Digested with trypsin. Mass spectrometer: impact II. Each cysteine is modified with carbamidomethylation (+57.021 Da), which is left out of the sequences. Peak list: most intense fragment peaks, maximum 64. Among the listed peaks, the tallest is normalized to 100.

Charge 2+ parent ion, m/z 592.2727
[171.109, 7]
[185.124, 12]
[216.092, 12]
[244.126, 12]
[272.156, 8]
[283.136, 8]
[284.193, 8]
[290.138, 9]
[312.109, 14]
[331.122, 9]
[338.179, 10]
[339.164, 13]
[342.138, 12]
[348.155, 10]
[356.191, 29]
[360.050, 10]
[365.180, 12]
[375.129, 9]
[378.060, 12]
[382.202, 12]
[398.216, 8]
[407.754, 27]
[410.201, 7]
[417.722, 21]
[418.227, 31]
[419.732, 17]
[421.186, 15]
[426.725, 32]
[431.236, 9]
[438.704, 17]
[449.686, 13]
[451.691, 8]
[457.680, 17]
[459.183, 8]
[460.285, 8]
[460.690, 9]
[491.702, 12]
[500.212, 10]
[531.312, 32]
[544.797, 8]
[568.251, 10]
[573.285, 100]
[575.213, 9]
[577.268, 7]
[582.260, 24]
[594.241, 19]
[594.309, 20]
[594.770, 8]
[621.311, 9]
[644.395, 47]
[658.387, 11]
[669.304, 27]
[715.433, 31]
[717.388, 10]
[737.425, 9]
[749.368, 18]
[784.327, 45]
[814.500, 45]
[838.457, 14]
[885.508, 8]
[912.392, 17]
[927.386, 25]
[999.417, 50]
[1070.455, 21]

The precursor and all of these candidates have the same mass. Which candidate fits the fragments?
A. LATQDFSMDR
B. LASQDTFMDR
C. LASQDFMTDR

B, namely LASQDTFMDR. Matched b and y ions stand at 5 for A, 9 for B and 7 for C.

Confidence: 99%
Fragment assignments: 272.156 is b3+; 331.122 is int. SQD; 382.202 is b4-H2O+; 421.186 is y3+; 491.702 is y8-NH3++; 500.212 is y8++; 568.251 is y4+; 669.304 is y5+; 784.327 is y6+; 912.392 is y7+; 999.417 is y8+; 1070.455 is y9+